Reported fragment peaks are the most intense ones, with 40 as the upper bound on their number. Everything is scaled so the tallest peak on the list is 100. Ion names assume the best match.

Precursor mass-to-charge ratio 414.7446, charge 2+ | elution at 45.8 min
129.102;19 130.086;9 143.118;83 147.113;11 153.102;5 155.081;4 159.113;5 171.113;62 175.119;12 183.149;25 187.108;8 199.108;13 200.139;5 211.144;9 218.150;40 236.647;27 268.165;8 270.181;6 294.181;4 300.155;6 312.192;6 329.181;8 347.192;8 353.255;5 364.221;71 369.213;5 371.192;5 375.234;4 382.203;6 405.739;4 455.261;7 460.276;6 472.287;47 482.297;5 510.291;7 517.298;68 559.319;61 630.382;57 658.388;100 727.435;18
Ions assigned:
* 129.10 = y1-H2O+
* 130.09 = y1-NH3+
* 147.11 = y1+
* 171.11 = a2+
* 183.15 = internal-PL-CO
* 199.11 = b2+
* 200.14 = y2-H2O+
* 211.14 = internal-PL
* 218.15 = y2+
* 268.17 = internal-PLG
* 294.18 = b3-H2O+
* 300.16 = internal-GLE
* 312.19 = b3+
* 329.18 = y3-H2O+
* 347.19 = y3+
* 364.22 = y7++
* 369.21 = b4+
* 371.19 = internal-GLEA
* 405.74 = parent-H2O++
* 460.28 = y4+
* 482.30 = b5+
* 510.29 = internal-PLGLE
* 517.30 = y5+
* 630.38 = y6+
* 727.44 = y7+
Matches:
1. TPLGLEAK [99%]
Modified residues: none
Error: -0.7 ppm
Matched intensity: 56%
Bond coverage: 7 of 7
Order not fixed by the main ion series: none

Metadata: The origin of the sample is Chlamydomonas reinhardtii. Peptides were generated by digestion with trypsin. Run on Orbitrap Fusion.